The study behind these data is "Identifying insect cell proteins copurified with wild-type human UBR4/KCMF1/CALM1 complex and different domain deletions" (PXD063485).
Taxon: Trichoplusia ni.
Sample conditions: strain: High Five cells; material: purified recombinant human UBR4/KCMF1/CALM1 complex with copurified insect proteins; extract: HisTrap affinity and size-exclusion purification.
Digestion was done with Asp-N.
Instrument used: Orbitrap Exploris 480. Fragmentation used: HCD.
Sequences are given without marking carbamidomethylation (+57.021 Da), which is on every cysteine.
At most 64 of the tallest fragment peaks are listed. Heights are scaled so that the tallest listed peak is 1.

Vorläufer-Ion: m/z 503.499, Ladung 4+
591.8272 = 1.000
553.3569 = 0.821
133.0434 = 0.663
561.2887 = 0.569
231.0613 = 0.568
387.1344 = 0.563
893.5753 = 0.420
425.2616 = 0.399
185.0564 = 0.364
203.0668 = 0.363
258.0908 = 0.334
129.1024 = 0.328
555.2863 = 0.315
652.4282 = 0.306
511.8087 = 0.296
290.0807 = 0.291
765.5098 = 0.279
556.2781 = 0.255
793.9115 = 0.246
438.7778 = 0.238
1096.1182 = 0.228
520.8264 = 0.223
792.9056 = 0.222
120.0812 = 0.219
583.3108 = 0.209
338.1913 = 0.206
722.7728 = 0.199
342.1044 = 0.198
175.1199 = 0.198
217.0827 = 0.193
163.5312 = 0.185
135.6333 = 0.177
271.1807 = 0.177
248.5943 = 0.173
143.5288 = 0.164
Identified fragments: 175.1199 y_1 +R, 425.2616 y_3 +HL, 553.3569 y_4 +K, 652.4282 y_5 +V, 765.5098 y_6 +L, 893.5753 y_7 +Q, 511.8087 y_8++ +E, 591.8272 y_9++ +C, 792.9056 y_12++ +CEL, 561.2887 y_13+++ +P, 231.0613 b_2 +DD, 438.7778 y_7-NH3++, 583.3108 y_9-NH3++, 203.0668 a_2, 258.0908 internal PC, 290.0807 internal CE, 387.1344 internal PCE, 133.0434 Imm-C(cam)
Best hit: DDVPCELCEQLVKHLR
Estimated probability: 99%
Elemental formula: C84H139N25O28S2
Intensity explained: 67%
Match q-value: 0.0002
Organism: Trichoplusia ni
Measured neutral mass: 2009.967 Da